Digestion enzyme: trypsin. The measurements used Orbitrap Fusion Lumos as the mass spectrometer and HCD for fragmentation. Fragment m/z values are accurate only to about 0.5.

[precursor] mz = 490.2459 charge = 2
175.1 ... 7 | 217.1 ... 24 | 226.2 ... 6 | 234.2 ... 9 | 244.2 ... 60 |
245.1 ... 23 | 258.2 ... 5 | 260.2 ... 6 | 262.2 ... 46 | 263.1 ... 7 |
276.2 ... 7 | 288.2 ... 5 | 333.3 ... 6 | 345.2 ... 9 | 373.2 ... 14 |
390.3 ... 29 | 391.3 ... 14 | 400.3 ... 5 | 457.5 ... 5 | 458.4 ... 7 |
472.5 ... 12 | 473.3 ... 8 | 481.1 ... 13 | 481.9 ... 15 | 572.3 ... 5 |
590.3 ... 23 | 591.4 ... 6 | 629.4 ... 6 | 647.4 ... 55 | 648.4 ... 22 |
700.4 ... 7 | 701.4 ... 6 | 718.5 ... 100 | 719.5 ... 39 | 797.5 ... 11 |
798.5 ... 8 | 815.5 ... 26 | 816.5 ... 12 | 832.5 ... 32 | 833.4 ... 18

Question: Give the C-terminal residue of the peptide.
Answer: The residue is lysine (K).

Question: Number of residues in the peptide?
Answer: 9 residues long.

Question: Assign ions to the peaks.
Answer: y2 at 276.2, y6 at 647.4, y7 at 718.5, y8 at 832.5, b2 at 262.2, b3 at 333.3, b8 at 833.4, y2-H2O at 258.2, y6-H2O at 629.4, y7-H2O at 700.4, b2-H2O at 244.2, a2 at 234.2, b4-NH3 or y3-NH3 at 373.2, y3 or b4 at 390.3, y5 or b6 at 590.3, y8-NH3 or b8-H2O at 815.5, y6+i at 648.4, y7+i at 719.5

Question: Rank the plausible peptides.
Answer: FNAGTVNEK
Estimated confidence: very high, 99%
Also possible: nothing close

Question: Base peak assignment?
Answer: m/z 718.5: y7, the last 7 residues (AGTVNEK), charge 1+.

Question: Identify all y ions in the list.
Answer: y2, y6, y7 and y8.

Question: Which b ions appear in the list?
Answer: b2, b3 and b8.